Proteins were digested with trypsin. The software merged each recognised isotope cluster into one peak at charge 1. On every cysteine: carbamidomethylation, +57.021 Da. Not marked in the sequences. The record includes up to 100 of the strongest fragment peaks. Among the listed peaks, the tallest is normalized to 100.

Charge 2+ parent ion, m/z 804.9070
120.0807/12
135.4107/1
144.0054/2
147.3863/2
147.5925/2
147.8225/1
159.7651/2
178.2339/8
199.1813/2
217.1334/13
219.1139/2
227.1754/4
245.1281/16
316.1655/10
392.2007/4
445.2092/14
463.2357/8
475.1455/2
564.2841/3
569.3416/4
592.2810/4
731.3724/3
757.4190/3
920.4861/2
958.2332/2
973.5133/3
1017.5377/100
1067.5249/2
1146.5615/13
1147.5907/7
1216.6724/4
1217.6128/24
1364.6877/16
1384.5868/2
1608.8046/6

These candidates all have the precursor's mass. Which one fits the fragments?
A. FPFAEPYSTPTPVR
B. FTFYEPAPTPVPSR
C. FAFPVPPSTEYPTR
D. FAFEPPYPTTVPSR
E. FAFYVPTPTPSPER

The answer is A.

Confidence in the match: confident, 99%
Annotated peaks: 120.08 imm. F; 217.13 a2; 219.11 internal FA; 245.13 b2; 316.17 internal PFA; 392.20 b3; 445.21 internal PFAE; 463.24 b4; 564.28 a5; 569.34 y5; 592.28 b5; 731.37 y13^2+; 757.42 y7; 920.49 y8; 1017.54 y9; 1146.56 y10; 1217.61 y11; 1364.69 y12; 1608.80 parent